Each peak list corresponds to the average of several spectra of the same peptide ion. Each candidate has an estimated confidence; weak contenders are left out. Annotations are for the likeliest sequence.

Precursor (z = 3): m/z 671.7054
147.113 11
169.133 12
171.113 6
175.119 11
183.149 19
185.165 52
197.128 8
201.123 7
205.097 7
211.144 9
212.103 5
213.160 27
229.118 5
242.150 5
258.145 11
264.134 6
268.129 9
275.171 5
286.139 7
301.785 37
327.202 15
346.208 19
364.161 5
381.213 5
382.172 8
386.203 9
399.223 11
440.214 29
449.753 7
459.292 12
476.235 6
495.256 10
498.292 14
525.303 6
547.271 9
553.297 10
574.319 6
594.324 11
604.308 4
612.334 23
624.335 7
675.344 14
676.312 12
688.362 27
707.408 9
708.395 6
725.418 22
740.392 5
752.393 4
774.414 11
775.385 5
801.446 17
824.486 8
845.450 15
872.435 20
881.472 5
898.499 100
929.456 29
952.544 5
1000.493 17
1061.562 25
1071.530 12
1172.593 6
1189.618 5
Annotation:
* 147.113 = y1
* 275.171 = y2
* 346.208 = y3
* 459.292 = y4
* 574.319 = y5
* 688.362 = y6
* 801.446 = y7
* 898.499 = y8
* 449.753 = y8²⁺
* 1061.562 = y9
* 1189.618 = y10
* 213.160 = b2
* 327.202 = b3
* 612.334 = b6
* 725.418 = b7
* 824.486 = b8
* 952.544 = b9
* 258.145 = y2-NH3
* 881.472 = y8-NH3
* 1172.593 = y10-NH3
* 594.324 = b6-H2O
* 707.408 = b7-H2O
* 708.395 = b7-NH3
* 185.165 = a2
* 183.149 = int(PL-CO)
* 201.123 = int(DI-CO)
* 211.144 = int(PL)
* 212.103 = int(NP)
* 229.118 = int(DI)
* 268.129 = int(PST-H2O)
* 286.139 = int(PST)
* 399.223 = int(PSTL)
* 440.214 = int(PLND)
* 498.292 = int(PSTLV)
* 553.297 = int(PLNDI)
* 624.335 = int(PLNDIA)
Sequences that fit: {"VINPSTLVQYPLNDIAQK": "99%"}
Chemical formula: C91H149N23O28
Intensity explained: 65%
Cleavages seen: 14 of 17
Species: Escherichia coli
Stretches of unproven order: V1-I2, P4-T6

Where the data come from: The origin of the sample is Escherichia coli. MS/MS fragmentation: HCD.